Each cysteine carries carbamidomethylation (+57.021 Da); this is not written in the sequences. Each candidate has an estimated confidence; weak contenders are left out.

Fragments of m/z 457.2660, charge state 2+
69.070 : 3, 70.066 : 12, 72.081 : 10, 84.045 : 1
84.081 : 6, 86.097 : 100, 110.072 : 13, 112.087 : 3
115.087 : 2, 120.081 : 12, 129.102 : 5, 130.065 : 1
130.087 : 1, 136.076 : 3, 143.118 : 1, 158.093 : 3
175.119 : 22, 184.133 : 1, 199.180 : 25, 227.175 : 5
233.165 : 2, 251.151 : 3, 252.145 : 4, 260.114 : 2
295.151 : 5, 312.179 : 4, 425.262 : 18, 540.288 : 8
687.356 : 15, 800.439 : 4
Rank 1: ILFDIHR (0.99)
Modified residues: none
Precursor mass error: -0.8 ppm
Explained intensity: 81%
Source protein: Formaldehyde-activating enzyme (HYPDE_33638, N0BE50)
Location: 139-145
Stretches of unproven order: none
What each peak is:
86.097 L/I immonium
199.180 a2
175.119 y1
425.262 y3
687.356 y5
110.072 H immonium
120.081 F immonium
540.288 y4
295.151 y2-17
227.175 b2
312.179 y2
800.439 y6
112.087 R-17 immonium
251.151 int IH
158.093 y1-17

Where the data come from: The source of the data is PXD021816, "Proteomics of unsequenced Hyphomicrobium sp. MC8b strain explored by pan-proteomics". This one is from Hyphomicrobium sp. MC8b. Sample details: strain: MC8b; material: cells; medium: mineral minimal medium; time: exponential phase; genome: PRJEB40967. Protein digestion was performed with trypsin. Source instrument: Q Exactive HF.